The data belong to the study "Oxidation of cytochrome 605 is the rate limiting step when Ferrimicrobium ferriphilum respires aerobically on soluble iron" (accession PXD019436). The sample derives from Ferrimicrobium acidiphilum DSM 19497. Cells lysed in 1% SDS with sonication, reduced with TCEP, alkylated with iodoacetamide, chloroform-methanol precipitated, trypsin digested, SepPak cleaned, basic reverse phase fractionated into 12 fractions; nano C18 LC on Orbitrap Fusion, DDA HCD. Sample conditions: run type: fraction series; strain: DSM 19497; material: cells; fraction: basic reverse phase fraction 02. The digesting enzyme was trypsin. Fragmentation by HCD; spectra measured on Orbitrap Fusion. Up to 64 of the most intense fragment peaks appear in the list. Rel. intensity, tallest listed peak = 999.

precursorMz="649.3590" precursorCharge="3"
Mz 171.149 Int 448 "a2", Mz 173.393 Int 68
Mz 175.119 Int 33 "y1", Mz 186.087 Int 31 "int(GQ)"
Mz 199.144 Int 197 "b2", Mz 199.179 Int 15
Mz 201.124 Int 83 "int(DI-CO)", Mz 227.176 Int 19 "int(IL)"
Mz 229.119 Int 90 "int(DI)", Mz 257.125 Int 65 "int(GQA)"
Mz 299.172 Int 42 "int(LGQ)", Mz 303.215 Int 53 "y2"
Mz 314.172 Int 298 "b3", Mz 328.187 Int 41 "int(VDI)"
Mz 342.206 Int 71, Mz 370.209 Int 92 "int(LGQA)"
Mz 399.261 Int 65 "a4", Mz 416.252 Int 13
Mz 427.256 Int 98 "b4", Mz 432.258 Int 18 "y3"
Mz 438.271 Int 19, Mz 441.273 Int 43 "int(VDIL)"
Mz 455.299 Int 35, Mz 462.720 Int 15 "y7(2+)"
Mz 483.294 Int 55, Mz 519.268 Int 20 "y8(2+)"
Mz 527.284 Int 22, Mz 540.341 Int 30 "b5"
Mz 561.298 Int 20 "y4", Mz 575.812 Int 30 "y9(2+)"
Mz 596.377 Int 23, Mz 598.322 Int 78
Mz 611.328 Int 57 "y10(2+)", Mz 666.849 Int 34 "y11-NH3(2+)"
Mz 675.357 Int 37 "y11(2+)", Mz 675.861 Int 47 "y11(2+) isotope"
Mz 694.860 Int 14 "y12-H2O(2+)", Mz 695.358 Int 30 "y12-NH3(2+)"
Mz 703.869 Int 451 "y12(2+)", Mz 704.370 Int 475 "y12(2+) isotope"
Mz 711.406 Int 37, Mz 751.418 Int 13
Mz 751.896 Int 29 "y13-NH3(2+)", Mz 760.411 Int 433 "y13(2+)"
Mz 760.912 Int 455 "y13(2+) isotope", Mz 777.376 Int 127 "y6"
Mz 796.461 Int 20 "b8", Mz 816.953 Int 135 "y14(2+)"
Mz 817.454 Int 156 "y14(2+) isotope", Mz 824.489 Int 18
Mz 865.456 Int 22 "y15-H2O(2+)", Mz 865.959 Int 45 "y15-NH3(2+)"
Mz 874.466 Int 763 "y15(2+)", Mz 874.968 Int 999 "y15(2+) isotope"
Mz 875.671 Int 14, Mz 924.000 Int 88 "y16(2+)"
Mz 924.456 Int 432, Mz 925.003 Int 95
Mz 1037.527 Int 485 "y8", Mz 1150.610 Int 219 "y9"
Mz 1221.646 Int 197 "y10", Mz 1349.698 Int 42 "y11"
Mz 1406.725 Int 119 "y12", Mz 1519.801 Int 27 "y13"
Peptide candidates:
* VVDILGQAILFESEEKR, probability 99%
Mods: none
Calculated monoisotopic mass: 1945.0520 Da
Share of listed intensity explained: 88%
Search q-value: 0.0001
Source protein: 2,3-dehydroadipyl-CoA hydratase (paaF2, A0A0D8FU76)
Neutral mass: 1945.055 Da
Order taken from the database: E12-S13